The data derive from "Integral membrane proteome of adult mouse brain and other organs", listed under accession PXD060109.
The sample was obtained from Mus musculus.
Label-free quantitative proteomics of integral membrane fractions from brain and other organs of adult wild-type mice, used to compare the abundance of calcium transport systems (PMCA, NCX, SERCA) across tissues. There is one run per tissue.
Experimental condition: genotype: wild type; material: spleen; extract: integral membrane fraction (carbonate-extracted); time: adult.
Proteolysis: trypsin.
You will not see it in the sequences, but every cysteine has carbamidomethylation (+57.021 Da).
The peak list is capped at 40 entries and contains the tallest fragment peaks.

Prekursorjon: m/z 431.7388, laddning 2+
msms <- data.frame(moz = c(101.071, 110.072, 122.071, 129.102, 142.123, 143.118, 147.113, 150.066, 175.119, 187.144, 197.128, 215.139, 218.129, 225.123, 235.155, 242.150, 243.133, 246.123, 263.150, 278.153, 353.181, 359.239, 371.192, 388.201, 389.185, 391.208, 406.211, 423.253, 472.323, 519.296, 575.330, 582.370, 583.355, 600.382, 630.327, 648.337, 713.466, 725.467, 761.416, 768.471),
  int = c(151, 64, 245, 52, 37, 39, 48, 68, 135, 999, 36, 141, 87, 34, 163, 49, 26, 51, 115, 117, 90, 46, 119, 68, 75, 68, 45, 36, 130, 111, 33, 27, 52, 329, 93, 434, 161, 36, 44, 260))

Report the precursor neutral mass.
Take the m/z, subtract 1.00728, multiply what remains by 2, and you get 861.463 Da.

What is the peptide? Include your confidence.
TIELQMK [firm]

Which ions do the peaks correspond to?
- y1, 147.113
- y2, 278.153
- y3, 406.211
- y4, 519.296
- y5, 648.337
- y6, 761.416
- b2, 215.139
- y1-H2O, 129.102
- y3-H2O, 388.201
- y3-NH3, 389.185
- y5-H2O, 630.327
- b2-H2O, 197.128
- a2, 187.144
- int. IE-H2O, 225.123
- int. LQ, 242.150
- int. IE, 243.133
- int. ELQ-H2O, 353.181
- int. ELQ, 371.192
- Imm-Q, 101.071

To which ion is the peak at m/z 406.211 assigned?
m/z 406.211 is labelled y3, which refers to the last 3 residues (QMK), charge 1+.

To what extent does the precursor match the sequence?
+0.1 ppm, based on a calculated m/z of 431.7388.

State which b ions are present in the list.
b2.

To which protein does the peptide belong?
NADPH oxidase 2 (Cybb, Q61093), residues 307 to 313.